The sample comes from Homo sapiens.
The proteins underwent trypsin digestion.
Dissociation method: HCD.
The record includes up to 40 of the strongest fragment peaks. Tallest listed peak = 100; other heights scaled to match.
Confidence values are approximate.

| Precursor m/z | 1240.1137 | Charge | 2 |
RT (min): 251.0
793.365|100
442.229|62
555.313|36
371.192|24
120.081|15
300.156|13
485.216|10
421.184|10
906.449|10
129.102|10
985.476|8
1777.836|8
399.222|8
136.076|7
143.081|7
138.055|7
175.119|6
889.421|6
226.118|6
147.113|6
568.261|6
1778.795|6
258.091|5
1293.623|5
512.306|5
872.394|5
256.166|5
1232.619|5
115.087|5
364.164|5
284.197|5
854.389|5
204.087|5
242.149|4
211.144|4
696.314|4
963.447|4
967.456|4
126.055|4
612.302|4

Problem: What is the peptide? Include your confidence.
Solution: (carb)-VLDALFPC(cam)VQGGTTAIPGAFGC(cam)GK (99%)

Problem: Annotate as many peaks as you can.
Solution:
a_1 115.09
F immonium 120.08
y_1-H2O 129.10
b_1 143.08
y_1 147.11
int IP 211.14
int PGA 226.12
b_2 256.17
int PC(cam) 258.09
int LDA 300.16
y_3 364.16
b_3 371.19
y_4 421.18
b_4 442.23
int PC(cam)VQ 485.22
b_5 555.31
y_7 696.31
y_8 793.37
y_18++ 889.42
y_9 906.45
y_14 1293.62
y_18 1777.84

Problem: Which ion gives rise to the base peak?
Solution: It is y_8 at m/z 793.365: the last 8 residues (PGAFGCGK), charge 1+.

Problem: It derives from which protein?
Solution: V-type proton ATPase catalytic subunit A (ATP6V1A, P38606), residues 233 to 256.

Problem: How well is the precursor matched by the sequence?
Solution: Theoretical m/z 1240.1091; mass error +3.7 ppm.